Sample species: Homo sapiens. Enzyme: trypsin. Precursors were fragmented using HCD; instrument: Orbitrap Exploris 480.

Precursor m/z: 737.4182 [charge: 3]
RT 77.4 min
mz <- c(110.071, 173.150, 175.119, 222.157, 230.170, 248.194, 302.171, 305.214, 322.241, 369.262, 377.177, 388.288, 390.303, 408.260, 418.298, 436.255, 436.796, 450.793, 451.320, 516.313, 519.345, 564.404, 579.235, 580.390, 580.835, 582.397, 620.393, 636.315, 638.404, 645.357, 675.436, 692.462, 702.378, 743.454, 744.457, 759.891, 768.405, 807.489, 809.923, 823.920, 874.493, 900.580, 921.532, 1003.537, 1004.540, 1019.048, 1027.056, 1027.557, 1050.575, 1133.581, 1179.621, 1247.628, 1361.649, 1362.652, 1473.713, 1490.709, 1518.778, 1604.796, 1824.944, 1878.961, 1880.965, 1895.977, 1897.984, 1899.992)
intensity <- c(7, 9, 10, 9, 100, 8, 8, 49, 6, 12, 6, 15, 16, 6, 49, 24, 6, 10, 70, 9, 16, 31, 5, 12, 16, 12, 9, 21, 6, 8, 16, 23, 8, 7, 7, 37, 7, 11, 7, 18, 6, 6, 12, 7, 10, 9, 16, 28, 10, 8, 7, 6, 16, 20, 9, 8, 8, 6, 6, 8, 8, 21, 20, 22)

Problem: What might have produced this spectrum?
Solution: [+304.2071]-K[+304.2071]YMEENDQLK[+304.2071]
Probability: 0.99
Next best: none in contention

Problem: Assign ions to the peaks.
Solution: 451.320 [y1], 564.404 [y2], 692.462 [y3], 807.489 [y4], 921.532 [y5], 1050.575 [y6], 1179.621 [y7], 1473.713 [y9], 369.262 [b1++], 900.580 [b2], 450.793 [b2++], 516.313 [b3++], 580.835 [b4++], 645.357 [b5++], 702.378 [b6++], 1518.778 [b7], 759.891 [b7++], 823.920 [b8++], 675.436 [y3-NH3], 305.214 [tag ion]

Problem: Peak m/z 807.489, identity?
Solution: m/z 807.489 is y4: the last 4 residues (DQLK), charge 1+.

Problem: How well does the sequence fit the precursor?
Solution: The deviation from the calculated m/z of 737.4151 is +4.2 ppm.

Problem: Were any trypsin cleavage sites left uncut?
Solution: The peptide has 1, after K1.

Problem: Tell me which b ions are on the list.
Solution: b1, b2, b3, b4, b5, b6, b7 and b8.